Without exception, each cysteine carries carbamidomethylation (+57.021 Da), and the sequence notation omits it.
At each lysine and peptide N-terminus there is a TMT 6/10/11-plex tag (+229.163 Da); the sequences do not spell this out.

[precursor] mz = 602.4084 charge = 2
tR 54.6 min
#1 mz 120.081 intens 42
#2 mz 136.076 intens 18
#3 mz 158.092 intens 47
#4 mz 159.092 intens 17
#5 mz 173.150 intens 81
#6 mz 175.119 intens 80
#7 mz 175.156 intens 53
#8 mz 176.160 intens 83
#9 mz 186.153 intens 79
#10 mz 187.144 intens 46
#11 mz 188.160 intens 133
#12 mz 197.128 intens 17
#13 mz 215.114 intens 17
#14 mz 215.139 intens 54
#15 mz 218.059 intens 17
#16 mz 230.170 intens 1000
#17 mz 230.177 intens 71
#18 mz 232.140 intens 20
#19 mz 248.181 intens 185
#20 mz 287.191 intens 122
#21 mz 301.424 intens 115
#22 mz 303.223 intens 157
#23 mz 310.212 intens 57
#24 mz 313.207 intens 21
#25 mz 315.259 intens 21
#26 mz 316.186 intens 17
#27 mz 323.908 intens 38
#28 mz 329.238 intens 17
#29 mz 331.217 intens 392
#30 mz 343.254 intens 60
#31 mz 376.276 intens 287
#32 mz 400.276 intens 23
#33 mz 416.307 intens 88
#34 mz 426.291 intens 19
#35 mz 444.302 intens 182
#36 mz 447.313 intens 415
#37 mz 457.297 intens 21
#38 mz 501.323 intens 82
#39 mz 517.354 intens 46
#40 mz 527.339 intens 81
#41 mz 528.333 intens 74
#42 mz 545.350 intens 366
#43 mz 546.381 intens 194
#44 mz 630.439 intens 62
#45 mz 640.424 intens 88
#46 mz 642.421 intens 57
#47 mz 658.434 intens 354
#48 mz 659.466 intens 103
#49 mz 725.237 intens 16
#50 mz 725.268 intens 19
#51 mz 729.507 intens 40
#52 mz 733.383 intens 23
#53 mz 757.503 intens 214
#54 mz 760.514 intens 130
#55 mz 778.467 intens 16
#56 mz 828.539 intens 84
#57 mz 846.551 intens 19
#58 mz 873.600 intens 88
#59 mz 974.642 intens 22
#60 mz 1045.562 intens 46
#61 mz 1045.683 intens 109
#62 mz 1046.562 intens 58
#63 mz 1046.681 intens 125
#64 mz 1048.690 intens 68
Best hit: TLTLVAK
Confidence in the match: high
Theoretical neutral mass: 1202.8004 Da
Share of listed intensity explained: 67%
Protein match: Ras GTPase-activating protein 1 (Rasa1, E9PYG6)
Location: 920-926
Taxon: Mus musculus
Precursor neutral mass: 1202.802 Da
Marked peaks:
187.14 LT-CO internal
197.13 LT-H2O internal
215.14 LT internal
230.17 cleaved tag
303.22 a1
331.22 b1
376.28 y1
416.31 a2
426.29 b2-H2O
444.30 b2
447.31 y2
517.35 a3
527.34 b3-H2O
545.35 b3
546.38 y3
630.44 a4
640.42 b4-H2O
658.43 b4
659.47 y4
729.51 a5
757.50 b5
760.51 y5
828.54 b6
873.60 y6

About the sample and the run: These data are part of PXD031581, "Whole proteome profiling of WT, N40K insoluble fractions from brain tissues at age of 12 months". This one is from Mus musculus. Insoluble proteome of hippocampus from 12-month-old wild-type and N40K transgenic mice (splicing-related Alzheimer's disease model) was profiled to find protein changes in insoluble fractions. Samples were TMT-multiplexed and fractionated by basic pH reverse-phase chromatography before LC-MS/MS. Experimental condition: run type: fraction series; material: hippocampus; time: 12 months of age; extract: RIPA-insoluble fraction (8 M urea, 2% SDS); tmt mix: wild type and N40K transgenic; fraction: 32. The proteins were cleaved with trypsin. Acquisition: HCD on Q Exactive HF.